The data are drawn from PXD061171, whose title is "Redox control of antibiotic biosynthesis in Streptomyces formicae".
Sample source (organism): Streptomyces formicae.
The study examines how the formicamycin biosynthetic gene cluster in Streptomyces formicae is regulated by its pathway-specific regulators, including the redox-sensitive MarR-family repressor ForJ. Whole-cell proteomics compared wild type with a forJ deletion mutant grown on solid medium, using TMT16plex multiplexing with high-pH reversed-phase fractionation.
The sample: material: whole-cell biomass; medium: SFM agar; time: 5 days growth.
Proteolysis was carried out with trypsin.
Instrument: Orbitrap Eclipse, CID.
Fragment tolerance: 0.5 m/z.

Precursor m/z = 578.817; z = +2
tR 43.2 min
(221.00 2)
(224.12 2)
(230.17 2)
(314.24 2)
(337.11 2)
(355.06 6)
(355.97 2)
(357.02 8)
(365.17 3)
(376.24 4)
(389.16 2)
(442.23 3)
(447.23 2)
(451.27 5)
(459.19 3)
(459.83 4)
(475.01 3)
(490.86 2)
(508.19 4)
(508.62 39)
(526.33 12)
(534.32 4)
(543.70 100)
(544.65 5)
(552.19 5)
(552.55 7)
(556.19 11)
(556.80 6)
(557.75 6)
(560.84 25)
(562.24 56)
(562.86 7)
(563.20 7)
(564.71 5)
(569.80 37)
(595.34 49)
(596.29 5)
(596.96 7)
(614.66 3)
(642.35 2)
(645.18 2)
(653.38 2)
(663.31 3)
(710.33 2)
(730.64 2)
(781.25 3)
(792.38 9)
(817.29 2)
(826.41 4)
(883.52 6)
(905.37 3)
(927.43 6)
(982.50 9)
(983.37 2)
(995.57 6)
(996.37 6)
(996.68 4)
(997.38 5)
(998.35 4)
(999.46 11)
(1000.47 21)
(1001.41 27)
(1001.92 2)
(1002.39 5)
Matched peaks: 562.24 b3; 595.34 y5; 569.80 precursor-H2O++; 982.50 b7; 883.52 b6; 596.29 y5 M+1; 376.24 b1; 534.32 a3; 826.41 b5; 781.25 y7; 663.31 b4; 710.33 y6; 983.37 b7 M+1
Interpretation: [TMTpro]-AADTYGVR - 99%
Modifications: a TMTpro tag on the N-terminus
Calculated mass: 1155.6209 Da
Intensity explained: 31%
Species: Streptomyces formicae
Measured neutral mass: 1155.619 Da